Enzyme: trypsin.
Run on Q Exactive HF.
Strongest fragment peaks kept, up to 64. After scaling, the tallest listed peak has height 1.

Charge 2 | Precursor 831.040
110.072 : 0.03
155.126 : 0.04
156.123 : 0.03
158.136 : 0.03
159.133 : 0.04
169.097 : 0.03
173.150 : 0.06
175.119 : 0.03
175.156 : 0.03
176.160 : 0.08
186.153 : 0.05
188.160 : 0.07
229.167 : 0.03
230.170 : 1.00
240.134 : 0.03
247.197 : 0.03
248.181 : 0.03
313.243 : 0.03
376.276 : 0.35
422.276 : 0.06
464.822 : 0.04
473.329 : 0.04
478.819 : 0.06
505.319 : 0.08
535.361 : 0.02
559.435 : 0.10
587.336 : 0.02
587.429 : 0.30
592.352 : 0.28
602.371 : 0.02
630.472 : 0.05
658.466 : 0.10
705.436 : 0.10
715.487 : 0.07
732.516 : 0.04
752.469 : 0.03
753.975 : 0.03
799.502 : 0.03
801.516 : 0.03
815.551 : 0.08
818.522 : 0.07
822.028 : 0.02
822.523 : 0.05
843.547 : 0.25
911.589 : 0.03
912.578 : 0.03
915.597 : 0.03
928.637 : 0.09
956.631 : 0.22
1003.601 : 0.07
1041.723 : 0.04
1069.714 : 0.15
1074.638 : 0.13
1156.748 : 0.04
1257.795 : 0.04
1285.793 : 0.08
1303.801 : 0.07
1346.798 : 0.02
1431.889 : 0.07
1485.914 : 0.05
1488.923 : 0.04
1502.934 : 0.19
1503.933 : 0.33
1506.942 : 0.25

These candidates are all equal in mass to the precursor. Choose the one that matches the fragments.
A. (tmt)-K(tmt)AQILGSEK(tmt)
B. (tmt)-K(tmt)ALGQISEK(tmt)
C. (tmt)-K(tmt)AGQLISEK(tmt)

Which one? C, (tmt)-K(tmt)AGQLISEK(tmt). Per candidate, the matched b and y ions number 11 for A, 14 for B and 18 for C.

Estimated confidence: 90%
Assignments:
y1 376.28
y2 505.32
y3 592.35
y4 705.44
y5 818.52
y7 1003.60
y8 1074.64
b1 587.43
b2 658.47
b3 715.49
b4 843.55
b4^2 422.28
b5 956.63
b5^2 478.82
b6 1069.71
b6^2 535.36
b7 1156.75
b8 1285.79
a1 559.44
a2 630.47
a4 815.55
a5 928.64
a6 1041.72
a8 1257.80
parent-H2O^2 822.03
parent-NH3^2 822.52
cleaved tag 230.17